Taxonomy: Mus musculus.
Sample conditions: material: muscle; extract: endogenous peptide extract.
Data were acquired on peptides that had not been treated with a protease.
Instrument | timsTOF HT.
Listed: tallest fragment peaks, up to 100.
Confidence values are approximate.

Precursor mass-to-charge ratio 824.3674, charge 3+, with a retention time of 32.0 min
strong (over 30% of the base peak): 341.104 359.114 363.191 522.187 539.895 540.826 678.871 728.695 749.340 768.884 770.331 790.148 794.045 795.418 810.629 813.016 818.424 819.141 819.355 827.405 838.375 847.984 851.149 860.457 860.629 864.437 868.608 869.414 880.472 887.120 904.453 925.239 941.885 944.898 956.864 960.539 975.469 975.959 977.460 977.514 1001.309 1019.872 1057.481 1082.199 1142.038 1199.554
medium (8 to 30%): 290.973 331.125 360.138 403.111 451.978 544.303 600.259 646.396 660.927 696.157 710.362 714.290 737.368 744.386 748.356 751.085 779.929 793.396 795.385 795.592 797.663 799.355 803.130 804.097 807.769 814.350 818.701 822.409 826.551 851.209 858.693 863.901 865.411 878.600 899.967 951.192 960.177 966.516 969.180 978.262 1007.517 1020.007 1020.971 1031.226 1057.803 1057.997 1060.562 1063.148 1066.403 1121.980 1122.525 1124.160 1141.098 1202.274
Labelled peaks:
b16-18^2+	944.898
b4	522.187
y3	363.191
b3	359.114
y17^2+	975.469
b3-18	341.104
y15^2+	865.411
a3	331.125
parent-17^3+	818.701
y7	799.355
Interpretation: DNEYGYSNRVVDLM[+15.9949]AYMASKE
Conf.: 80%
Other possibilities: DNEYGYSNRVVDLMAYM[+15.9949]ASKE (confidence 5%)
Localization is not certain.
Precursor neutral mass: 2470.080 Da